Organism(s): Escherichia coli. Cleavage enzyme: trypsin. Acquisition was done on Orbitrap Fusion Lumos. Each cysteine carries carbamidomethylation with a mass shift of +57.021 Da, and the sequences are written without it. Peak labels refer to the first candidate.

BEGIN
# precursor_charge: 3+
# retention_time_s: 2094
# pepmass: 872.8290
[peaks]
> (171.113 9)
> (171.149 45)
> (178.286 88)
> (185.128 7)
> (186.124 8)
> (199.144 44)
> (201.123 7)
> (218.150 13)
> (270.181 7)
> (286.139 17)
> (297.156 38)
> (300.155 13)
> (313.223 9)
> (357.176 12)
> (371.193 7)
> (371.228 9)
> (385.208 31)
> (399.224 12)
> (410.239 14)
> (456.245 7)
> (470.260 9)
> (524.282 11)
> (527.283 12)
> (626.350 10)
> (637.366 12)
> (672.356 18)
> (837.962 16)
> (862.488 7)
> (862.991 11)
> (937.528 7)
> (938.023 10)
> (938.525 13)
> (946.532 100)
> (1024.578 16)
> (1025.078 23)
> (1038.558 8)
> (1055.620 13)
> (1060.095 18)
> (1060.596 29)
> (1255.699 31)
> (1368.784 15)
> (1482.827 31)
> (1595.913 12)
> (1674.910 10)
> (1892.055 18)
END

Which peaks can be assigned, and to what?
| m/z | ion |
|---|---|
| 218.150 | y2 |
| 672.356 | y6 |
| 1055.620 | y9 |
| 1255.699 | y11 |
| 1368.784 | y12 |
| 1482.827 | y13 |
| 1595.913 | y14 |
| 862.488 | y15^2 |
| 1892.055 | y17 |
| 946.532 | y17^2 |
| 1024.578 | y19^2 |
| 1060.095 | y20^2 |
| 199.144 | b2 |
| 270.181 | b3 |
| 385.208 | b4 |
| 626.350 | b7 |
| 201.123 | y2-NH3 |
| 937.528 | y17-H2O^2 |
| 938.023 | y17-NH3^2 |
| 171.149 | a2 |
| 171.113 | internal-VA |
| 185.128 | internal-IA |
| 286.139 | internal-VAD |
| 297.156 | internal-PAQ |
| 300.155 | internal-ADI |
| 357.176 | internal-DIAG |
| 371.193 | internal-ADIA |
| 399.224 | internal-VADI |
| 410.239 | internal-PAQI |
| 524.282 | internal-PAQIN |
| 637.366 | internal-PAQINI |
| 862.991 | y15^2 iso1 |
| 938.525 | y17-NH3^2 iso1 |
| 1025.078 | y19^2 iso1 |
| 1060.596 | y20^2 iso1 |

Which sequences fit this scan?
VVADIAGVPAQINIAEVRKPELDAK
Estimated confidence: very high

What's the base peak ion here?
The ion at m/z 946.532 is y17^2, corresponding to the last 17 residues (PAQINIAEVRKPELDAK), charge 2+.

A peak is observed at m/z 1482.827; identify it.
Peak at m/z 1482.827, assigned y13: the last 13 residues (NIAEVRKPELDAK), charge 1+.